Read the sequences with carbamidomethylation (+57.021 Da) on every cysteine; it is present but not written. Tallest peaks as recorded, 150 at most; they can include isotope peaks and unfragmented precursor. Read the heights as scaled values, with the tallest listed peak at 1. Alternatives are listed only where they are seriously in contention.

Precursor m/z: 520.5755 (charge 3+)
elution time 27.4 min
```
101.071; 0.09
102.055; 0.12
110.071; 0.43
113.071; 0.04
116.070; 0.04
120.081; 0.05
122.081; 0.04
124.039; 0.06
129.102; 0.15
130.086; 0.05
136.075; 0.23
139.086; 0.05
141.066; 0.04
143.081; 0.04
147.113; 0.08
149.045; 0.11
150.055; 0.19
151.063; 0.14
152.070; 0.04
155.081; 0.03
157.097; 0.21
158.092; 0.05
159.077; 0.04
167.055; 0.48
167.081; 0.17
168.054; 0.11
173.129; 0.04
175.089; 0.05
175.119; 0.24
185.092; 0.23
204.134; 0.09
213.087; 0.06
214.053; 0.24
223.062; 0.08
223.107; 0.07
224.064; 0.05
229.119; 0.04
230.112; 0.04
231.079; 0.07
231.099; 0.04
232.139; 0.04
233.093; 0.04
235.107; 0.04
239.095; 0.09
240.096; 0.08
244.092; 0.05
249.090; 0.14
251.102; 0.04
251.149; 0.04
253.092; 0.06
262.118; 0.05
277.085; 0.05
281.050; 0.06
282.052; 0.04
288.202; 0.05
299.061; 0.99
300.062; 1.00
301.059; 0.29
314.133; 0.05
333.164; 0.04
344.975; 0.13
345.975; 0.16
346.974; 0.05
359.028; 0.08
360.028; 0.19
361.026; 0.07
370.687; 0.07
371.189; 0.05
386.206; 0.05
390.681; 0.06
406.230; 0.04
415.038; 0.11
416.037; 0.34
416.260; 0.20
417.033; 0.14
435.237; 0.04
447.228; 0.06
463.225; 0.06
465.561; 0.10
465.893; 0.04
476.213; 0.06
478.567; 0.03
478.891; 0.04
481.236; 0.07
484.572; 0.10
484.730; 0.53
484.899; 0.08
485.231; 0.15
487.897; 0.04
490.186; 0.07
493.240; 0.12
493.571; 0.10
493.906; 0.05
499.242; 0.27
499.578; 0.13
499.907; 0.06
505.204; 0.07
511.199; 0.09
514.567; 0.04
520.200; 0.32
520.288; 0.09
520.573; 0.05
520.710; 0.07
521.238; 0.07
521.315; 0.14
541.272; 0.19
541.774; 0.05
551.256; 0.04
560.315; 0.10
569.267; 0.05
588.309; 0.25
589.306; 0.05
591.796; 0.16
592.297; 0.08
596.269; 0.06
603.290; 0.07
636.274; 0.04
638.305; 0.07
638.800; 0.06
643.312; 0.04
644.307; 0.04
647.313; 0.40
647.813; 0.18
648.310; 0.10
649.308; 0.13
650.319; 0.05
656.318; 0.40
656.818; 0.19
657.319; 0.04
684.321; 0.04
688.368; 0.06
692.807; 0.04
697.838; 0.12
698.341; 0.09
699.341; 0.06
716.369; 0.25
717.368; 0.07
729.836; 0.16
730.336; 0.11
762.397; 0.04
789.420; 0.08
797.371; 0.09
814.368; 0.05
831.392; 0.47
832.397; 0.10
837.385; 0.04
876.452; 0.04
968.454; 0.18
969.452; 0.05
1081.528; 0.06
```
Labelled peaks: 101.071 immonium Q, 102.055 immonium E, 110.071 immonium H, 158.092 y1-NH3, 175.119 y1, 185.092 b2-CH4SO, 231.079 b2-H2O, 249.090 b2, 288.202 y2, 314.133 b3-CH4SO, 416.260 y3, 476.213 y8-NH3^2, 484.730 y8^2, 485.231 y8^2 isotope, 499.242 precursor-CH4SO^3, 499.578 precursor-CH4SO^3 isotope, 514.567 precursor-H2O^3, 520.573 precursor^3, 541.272 y9^2, 541.774 y9^2 isotope, 588.309 y5, 591.796 y10^2, 592.297 y10^2 isotope, 647.313 y11-H2O^2, 647.813 y11-H2O^2 isotope, 648.310 y11-H2O^2 2nd isotope, 656.318 y11^2, 656.818 y11^2 isotope, 657.319 y11^2 2nd isotope, 697.838 y12-CH4SO^2, 698.341 y12-CH4SO^2 isotope, 716.369 y6, 717.368 y6 isotope, 729.836 y12^2, 730.336 y12^2 isotope, 814.368 y7-NH3, 831.392 y7, 832.397 y7 isotope, 968.454 y8, 969.452 y8 isotope, 1081.528 y9
Proposed sequence: TM(ox)ETLHDQGDQIR, probability 99%
Modified residues: oxidation on M2 | Calculated mass: 1558.7046 Da | Error: +0.1 ppm | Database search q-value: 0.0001 | Order not fixed by the main ion series: G9-D10

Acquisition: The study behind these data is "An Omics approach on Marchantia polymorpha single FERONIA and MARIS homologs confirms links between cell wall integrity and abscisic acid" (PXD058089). The sample was taken from Marchantia polymorpha. Sample details: run type: fraction series; material: thallus with rhizoids; pooled conditions: Tak-1, Tak-2, Mpfer-1, Mpmri-1; extract: strong cation exchange fractionation; fraction: SCX fraction 6. The peptides result from digestion with trypsin. Spectra were recorded on Q Exactive Plus using HCD fragmentation.